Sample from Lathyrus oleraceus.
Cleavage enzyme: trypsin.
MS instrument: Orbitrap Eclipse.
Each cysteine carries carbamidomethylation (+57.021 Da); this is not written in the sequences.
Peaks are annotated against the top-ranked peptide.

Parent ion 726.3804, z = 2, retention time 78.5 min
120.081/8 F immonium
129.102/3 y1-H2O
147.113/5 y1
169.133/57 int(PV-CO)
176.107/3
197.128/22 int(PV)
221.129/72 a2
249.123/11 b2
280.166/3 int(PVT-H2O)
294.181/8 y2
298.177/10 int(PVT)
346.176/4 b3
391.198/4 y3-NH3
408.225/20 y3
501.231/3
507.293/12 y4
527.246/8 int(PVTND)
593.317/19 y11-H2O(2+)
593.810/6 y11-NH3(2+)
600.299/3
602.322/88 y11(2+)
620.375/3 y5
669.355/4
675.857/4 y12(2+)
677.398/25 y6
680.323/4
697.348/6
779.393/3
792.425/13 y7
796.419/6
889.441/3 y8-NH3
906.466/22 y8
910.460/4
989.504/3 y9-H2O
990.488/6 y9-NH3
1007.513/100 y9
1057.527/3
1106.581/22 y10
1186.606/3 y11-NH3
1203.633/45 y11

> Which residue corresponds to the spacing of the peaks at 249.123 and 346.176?
The two peaks differ by 97.053; this matches proline (P), residue mass 97.053.

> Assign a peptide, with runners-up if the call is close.
#1 TFPVTNDGLVNFK [secure, 99%]